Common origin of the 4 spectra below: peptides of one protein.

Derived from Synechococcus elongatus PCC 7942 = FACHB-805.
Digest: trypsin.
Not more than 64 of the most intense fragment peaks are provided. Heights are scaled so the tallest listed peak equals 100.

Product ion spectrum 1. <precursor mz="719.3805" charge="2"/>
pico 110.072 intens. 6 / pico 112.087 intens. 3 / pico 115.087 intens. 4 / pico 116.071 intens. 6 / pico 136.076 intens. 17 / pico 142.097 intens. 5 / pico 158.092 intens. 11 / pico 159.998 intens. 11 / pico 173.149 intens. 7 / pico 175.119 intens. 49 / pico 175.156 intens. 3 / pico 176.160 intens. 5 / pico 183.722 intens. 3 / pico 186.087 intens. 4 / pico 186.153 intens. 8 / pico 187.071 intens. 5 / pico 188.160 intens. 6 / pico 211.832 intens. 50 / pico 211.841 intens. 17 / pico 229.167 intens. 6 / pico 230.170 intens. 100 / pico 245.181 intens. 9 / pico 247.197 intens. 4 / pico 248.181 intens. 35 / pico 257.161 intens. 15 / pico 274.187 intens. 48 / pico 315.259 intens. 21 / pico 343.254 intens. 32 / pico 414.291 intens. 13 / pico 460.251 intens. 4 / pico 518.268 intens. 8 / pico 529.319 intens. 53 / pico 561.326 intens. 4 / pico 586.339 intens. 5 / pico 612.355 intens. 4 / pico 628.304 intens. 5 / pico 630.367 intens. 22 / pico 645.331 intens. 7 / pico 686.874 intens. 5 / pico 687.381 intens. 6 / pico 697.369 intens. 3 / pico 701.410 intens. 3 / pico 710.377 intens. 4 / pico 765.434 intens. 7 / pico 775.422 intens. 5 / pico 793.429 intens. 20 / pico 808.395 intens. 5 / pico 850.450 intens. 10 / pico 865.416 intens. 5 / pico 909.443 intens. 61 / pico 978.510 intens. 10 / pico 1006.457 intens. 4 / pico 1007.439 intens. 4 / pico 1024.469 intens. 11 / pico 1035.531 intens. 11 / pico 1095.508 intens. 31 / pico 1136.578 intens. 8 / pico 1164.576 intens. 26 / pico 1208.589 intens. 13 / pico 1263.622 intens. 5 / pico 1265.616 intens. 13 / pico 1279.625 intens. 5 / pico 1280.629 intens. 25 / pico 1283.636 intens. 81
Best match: [+229.1629]-LADTYGQGEVR
Estimated confidence: secure, 99%
Lower-ranked matches: n/a
Marked peaks: {"230.170": "intact tag", "909.443": "y8", "529.319": "b3", "175.119": "y1", "274.187": "y2", "343.254": "b1", "1095.508": "y10", "1164.576": "b9", "630.367": "b4", "315.259": "a1", "793.429": "b5", "136.076": "Y immonium", "257.161": "y2-NH3", "414.291": "b2", "158.092": "y1-NH3", "1024.469": "y9", "1035.531": "b8", "978.510": "b7", "850.450": "b6", "1136.578": "a9", "645.331": "y6", "765.434": "a5", "808.395": "y7", "187.071": "internal AD", "628.304": "y6-NH3", "775.422": "b5-H2O", "710.377": "precursor-H2O^2", "460.251": "y4", "1007.439": "y9-NH3", "1006.457": "y9-H2O", "612.355": "b4-H2O", "186.087": "internal GQ", "112.087": "R-NH3 immonium"}

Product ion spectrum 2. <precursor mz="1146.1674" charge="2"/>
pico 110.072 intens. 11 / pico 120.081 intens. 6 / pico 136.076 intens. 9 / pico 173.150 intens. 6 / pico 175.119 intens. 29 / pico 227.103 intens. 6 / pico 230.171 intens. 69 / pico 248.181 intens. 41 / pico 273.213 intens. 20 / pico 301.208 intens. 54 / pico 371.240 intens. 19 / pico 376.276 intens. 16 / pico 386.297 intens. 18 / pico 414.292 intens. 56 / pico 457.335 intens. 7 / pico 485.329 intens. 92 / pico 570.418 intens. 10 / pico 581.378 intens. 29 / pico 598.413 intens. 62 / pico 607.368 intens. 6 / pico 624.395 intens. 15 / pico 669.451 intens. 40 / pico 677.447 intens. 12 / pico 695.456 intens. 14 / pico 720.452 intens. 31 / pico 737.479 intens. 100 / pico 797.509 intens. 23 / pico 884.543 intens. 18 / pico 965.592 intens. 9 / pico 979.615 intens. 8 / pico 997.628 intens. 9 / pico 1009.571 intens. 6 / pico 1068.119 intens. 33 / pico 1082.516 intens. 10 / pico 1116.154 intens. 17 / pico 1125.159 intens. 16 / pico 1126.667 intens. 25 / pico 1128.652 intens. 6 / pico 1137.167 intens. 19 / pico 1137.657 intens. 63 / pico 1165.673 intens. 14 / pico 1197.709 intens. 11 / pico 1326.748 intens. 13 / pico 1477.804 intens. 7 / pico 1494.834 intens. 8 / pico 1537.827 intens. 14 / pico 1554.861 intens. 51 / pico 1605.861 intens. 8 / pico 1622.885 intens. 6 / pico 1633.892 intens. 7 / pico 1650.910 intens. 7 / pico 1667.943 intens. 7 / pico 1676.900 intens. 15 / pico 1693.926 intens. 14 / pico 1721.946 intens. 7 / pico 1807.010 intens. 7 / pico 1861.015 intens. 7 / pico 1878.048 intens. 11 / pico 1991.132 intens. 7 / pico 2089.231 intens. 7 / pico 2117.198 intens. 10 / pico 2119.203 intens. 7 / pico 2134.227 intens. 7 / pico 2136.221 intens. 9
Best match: [+229.1629]-AIAIAQSLEAELDLPRPVR
Estimated confidence: secure, 99%
Lower-ranked matches: n/a
Marked peaks: {"737.479": "y6", "485.329": "b3", "230.171": "intact tag", "1137.657": "precursor-NH3^2", "598.413": "b4", "414.292": "b2", "301.208": "b1", "1554.861": "b13", "669.451": "b5", "720.452": "y6-NH3", "175.119": "y1", "1126.667": "b9", "797.509": "b6", "273.213": "a1", "1137.167": "precursor-H2O^2", "371.240": "y3", "386.297": "a2", "884.543": "b7", "1676.900": "y15-NH3", "624.395": "y5", "1537.827": "b13-NH3", "1165.673": "y10", "1693.926": "y15", "1326.748": "b11", "1197.709": "b10", "1878.048": "y17", "570.418": "a4", "997.628": "b8", "965.592": "y8", "1605.861": "y14-NH3", "979.615": "b8-H2O", "1494.834": "y13", "1861.015": "y17-NH3", "1667.943": "b14", "1807.010": "y16", "1991.132": "y18", "1650.910": "b14-NH3", "457.335": "a3", "1477.804": "y13-NH3", "1622.885": "y14", "607.368": "y5-NH3", "1009.571": "b17^2"}

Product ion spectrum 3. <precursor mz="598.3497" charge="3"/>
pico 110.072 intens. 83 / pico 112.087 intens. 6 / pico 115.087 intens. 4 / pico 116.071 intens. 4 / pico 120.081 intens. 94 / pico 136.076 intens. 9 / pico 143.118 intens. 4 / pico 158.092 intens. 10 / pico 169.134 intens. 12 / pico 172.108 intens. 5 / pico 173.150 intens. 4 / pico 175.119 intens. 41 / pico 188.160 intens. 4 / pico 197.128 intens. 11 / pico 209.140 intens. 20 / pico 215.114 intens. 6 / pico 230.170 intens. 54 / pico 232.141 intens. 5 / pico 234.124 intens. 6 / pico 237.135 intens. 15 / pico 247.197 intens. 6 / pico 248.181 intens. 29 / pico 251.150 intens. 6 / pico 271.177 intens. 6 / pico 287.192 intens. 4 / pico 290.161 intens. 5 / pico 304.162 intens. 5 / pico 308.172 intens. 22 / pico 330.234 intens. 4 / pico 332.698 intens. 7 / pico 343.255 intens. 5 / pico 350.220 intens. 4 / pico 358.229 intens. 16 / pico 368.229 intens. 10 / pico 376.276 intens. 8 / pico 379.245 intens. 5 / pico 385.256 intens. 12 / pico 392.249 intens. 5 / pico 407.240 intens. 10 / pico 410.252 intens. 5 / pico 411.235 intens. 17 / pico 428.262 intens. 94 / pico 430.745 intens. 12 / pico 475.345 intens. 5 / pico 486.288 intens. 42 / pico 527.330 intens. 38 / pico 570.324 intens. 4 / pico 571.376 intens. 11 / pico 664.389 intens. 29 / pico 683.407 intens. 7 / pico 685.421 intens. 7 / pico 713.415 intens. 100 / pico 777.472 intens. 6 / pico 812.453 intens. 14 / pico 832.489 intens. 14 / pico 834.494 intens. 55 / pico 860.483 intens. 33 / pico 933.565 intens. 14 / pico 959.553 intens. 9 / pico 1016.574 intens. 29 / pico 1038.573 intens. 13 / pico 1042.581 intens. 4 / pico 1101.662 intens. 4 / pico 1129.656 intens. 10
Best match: [+229.1629]-QAGLNFVGLHVPVGR
Estimated confidence: secure, 99%
Lower-ranked matches: n/a
Marked peaks: {"713.415": "b5", "120.081": "F immonium", "428.262": "y4", "110.072": "H immonium", "834.494": "y8", "230.170": "intact tag", "486.288": "b3", "175.119": "y1", "527.330": "y5", "860.483": "b6", "1016.574": "b8", "664.389": "y6", "308.172": "internal GLH", "209.140": "internal HV-CO", "411.235": "y4-NH3", "358.229": "b1", "237.135": "internal HV", "933.565": "y9", "832.489": "a6", "169.134": "internal VP-CO", "197.128": "internal VP", "1129.656": "b9", "407.240": "internal VGLH", "158.092": "y1-NH3", "959.553": "b7", "685.421": "a5", "332.698": "y6^2", "215.114": "y2-NH3", "251.150": "internal LH", "112.087": "R-NH3 immonium", "777.472": "y7", "232.141": "y2", "410.252": "y4-H2O", "1101.662": "a9", "330.234": "a1", "350.220": "internal LHV"}

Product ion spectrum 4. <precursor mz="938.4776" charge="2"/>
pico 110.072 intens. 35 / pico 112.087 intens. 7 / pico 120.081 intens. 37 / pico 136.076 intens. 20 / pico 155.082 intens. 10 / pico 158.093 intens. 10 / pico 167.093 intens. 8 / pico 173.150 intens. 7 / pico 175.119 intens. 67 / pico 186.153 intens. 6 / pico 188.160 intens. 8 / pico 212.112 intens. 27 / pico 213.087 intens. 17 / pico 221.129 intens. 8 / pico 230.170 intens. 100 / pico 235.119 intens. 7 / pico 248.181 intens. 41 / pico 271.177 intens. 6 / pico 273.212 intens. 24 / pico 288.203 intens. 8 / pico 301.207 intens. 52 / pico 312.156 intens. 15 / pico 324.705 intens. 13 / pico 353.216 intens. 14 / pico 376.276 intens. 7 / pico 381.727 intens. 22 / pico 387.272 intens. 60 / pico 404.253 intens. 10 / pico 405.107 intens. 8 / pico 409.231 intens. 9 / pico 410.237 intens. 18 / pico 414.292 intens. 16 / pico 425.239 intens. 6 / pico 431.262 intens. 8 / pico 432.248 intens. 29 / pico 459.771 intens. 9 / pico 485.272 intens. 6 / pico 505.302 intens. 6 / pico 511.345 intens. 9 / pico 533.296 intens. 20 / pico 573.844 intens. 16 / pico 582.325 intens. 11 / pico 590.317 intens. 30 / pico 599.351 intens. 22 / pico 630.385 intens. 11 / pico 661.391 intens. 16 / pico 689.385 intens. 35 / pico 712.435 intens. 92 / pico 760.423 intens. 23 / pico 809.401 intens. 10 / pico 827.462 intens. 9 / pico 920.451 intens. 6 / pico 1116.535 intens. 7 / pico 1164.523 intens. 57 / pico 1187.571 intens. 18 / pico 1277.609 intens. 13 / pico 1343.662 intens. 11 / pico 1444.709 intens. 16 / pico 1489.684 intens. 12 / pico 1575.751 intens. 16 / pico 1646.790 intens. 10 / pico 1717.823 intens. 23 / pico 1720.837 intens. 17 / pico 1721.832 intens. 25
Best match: [+229.1629]-AMTGVAC[+57.0215]EDLPDVLR
Estimated confidence: secure, 99%
Lower-ranked matches: n/a
Marked peaks: {"230.170": "intact tag", "712.435": "y6", "175.119": "y1", "387.272": "y3", "1164.523": "b9", "301.207": "b1", "689.385": "b5", "590.317": "b4", "432.248": "b2", "273.212": "a1", "760.423": "b6", "599.351": "y5", "533.296": "b3", "1187.571": "y10", "213.087": "internal PD", "1575.751": "y14", "1444.709": "y13", "661.391": "a5", "312.156": "internal PDV", "1277.609": "b10", "1489.684": "b12", "1343.662": "y12", "582.325": "y5-NH3", "404.253": "a2", "158.093": "y1-NH3", "827.462": "y7", "288.203": "y2", "405.107": "internal C[+57.0215]ED", "1116.535": "y9", "112.087": "R-NH3 immonium", "505.302": "a3", "485.272": "y4-NH3", "920.451": "b7", "271.177": "y2-NH3", "425.239": "internal LPDV"}

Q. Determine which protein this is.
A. Ferredoxin--nitrite reductase (nirA, P39661).

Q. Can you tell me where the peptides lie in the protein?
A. QAGLNFVGLHVPVGR (317-331), LADTYGQGEVR (343-353), AIAIAQSLEAELDLPRPVR (413-431), AMTGVACEDLPDVLR (484-498).

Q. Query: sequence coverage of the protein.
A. The covered part amounts to 60 of 512 residues (12%).